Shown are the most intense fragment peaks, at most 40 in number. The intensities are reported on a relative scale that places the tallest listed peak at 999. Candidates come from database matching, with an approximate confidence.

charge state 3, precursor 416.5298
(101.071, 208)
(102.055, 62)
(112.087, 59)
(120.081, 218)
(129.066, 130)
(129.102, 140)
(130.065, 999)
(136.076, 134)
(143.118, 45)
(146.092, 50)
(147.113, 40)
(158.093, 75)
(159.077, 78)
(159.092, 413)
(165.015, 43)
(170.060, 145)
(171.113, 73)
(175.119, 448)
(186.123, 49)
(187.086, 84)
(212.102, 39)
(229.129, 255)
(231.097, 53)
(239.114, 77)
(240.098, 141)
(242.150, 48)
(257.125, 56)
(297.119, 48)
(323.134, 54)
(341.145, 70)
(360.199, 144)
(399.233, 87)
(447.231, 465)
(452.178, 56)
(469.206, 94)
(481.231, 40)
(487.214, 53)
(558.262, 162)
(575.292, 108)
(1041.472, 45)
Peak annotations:
175.119 → y1
360.199 → y3
447.231 → y4
575.292 → y5
257.125 → b2
487.214 → b4
158.093 → y1-NH3
558.262 → y5-NH3
239.114 → b2-H2O
240.098 → b2-NH3
341.145 → b3-NH3
469.206 → b4-H2O
101.071 → a1
229.129 → a2
231.097 → internal TE
102.055 → imm E
112.087 → imm R-NH3
159.092 → imm W
Best match: QQTEWQSGQR
Confidence: firm, 99%
Mass error: -1.2 ppm; Explained intensity: 53%; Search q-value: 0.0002; Source protein: Apolipoprotein E (APOE, P02649); Position in protein: 34-43; Order taken from the database: T3-E4, G8-Q9

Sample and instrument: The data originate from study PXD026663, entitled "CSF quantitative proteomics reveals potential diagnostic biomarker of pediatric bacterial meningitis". Taxon: Homo sapiens. Conditions of this sample: material: cerebrospinal fluid. The protease used was trypsin. Run on Q Exactive. The peak lists were processed by MaxQuant, which moves fragments of known charge to their 1+ m/z.